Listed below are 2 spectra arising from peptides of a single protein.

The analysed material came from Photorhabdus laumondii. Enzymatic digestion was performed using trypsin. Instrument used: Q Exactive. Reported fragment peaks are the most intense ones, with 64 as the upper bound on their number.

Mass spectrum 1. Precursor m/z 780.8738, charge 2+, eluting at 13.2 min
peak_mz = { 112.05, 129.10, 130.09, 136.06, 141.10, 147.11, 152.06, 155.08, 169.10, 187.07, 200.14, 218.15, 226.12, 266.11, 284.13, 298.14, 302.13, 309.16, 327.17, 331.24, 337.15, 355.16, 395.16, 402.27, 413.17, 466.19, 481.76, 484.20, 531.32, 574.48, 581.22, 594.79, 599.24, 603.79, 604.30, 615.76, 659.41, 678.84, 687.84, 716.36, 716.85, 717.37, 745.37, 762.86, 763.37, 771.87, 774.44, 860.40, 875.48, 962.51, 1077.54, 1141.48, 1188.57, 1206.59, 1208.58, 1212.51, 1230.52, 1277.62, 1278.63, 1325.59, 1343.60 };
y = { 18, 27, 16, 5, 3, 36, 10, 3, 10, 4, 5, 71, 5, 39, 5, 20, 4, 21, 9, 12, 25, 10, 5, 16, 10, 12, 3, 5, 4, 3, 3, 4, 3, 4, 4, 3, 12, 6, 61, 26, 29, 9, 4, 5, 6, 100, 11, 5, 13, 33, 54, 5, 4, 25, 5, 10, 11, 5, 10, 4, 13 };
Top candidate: EGPAEDSTN[Deamidated]KEAIAK - near certain, 99%
Peak identities:
- 771.87: precursor-H2O++
- 218.15: y2
- 687.84: y13++
- 1077.54: y10
- 266.11: b3-H2O
- 147.11: y1
- 962.51: y9
- 716.85: y14++ isotope
- 129.10: y1-H2O
- 716.36: y14++
- 1206.59: y11
- 337.15: b4-H2O
- 298.14: internal PAE
- 402.27: y4
- 130.09: y1-NH3
- 1343.60: b13
- 875.48: y8
- 659.41: y6
- 466.19: b5-H2O
- 331.24: y3
- 1230.52: b12
- 774.44: y7
- 1212.51: b12-H2O
- 355.16: b4
- 169.10: internal PA
- 413.17: internal PAED
- 327.17: a4
- 678.84: y13-H2O++
- 484.20: b5
- 284.13: b3
- 200.14: y2-H2O
- 226.12: internal GPA
- 1277.62: y12
- 1141.48: b11-H2O
- 1325.59: b13-H2O
- 187.07: b2
- 594.79: y11-H2O++
- 603.79: y11++
- 531.32: y5
- 604.30: y11++ isotope
- 1188.57: y11-H2O
- 599.24: b6
- 615.76: b12++
- 481.76: y9++
- 581.22: b6-H2O
- 141.10: internal PA-CO
- 155.08: internal GP

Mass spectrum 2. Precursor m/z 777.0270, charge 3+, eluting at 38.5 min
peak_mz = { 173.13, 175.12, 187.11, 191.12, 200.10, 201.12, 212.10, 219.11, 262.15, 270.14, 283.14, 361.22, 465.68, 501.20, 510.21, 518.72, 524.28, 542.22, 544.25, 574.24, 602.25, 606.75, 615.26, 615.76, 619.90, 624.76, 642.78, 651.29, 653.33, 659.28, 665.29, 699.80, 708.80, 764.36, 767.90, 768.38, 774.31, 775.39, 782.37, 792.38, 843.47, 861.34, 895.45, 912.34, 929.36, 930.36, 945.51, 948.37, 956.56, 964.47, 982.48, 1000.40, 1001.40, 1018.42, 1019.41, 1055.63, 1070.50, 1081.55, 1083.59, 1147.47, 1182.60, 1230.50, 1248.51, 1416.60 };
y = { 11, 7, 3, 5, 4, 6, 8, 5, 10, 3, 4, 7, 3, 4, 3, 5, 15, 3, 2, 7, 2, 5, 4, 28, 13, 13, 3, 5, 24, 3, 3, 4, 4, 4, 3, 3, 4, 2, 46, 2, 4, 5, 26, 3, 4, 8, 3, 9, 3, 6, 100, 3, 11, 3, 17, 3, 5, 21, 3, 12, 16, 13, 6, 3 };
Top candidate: FASTHN[Deamidated]DSSAQTVSLEEYVSR - near certain, 98%
Peak identities:
- 982.48: y8
- 782.37: y6
- 615.76: b12-H2O++
- 895.45: y7
- 653.33: y5
- 1081.55: y9
- 1019.41: b10
- 1182.60: y10
- 524.28: y4
- 624.76: b12++
- 1230.50: b12-H2O
- 1147.47: b11
- 173.13: internal TV-CO
- 1001.40: b10-H2O
- 262.15: y2
- 948.37: b9
- 930.36: b9-H2O
- 574.24: b11++
- 361.22: y3
- 175.12: y1
- 201.12: internal TV
- 1248.51: b12
- 964.47: y8-H2O
- 191.12: a2
- 219.11: b2
- 861.34: b8
- 774.31: b7
- 708.80: b14-H2O++
- 501.20: b10-H2O++
- 200.10: internal AQ
- 764.36: y6-H2O
- 665.29: b13-H2O++
- 659.28: b6
- 510.21: b10++
- 465.68: b9-H2O++
- 1416.60: b14-H2O
- 187.11: internal VS
- 544.25: b5

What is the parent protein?
Chaperone protein HtpG (htpG, Q7N0P4).

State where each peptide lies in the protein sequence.
EGPAEDSTNKEAIAK (387-401), FASTHNDSSAQTVSLEEYVSR (405-425).

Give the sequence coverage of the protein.
36 of the 630 residues, or 6%.